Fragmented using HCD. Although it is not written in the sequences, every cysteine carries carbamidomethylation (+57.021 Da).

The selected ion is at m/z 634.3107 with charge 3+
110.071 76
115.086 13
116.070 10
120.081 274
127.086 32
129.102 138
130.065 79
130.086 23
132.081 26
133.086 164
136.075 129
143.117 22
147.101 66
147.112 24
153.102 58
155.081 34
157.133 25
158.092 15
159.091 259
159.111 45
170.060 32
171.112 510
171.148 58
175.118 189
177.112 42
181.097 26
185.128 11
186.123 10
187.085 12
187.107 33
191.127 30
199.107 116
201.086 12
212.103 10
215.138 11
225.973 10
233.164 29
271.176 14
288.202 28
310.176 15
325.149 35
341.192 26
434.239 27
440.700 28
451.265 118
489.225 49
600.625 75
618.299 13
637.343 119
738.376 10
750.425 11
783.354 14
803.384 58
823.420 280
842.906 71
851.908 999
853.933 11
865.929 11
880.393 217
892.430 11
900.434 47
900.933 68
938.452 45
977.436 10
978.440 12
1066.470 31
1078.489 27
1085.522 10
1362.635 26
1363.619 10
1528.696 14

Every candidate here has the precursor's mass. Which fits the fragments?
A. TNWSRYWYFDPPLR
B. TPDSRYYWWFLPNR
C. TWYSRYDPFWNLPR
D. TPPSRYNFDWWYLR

Best fit: D

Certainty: firm, 99%
Fragment annotation: 120.08 -> imm. F | 136.08 -> imm. Y | 158.09 -> y1-NH3+ | 159.09 -> imm. W | 171.11 -> a2+ | 175.12 -> y1+ | 181.10 -> b2-H2O+ | 199.11 -> b2+ | 271.18 -> y2-NH3+ | 288.20 -> y2+ | 341.19 -> internal PSR | 434.24 -> y3-NH3+ | 451.27 -> y3+ | 600.63 -> y13+++ | 618.30 -> internal PSRYN | 637.34 -> y4+ | 803.38 -> y11++ | 823.42 -> y5+ | 842.91 -> y12-H2O++ | 851.91 -> y12++ | 900.43 -> y13++ | 900.93 -> y13++ isotope | 938.45 -> y6+ | 1078.49 -> b9+ | 1085.52 -> y7+ | 1362.64 -> y9+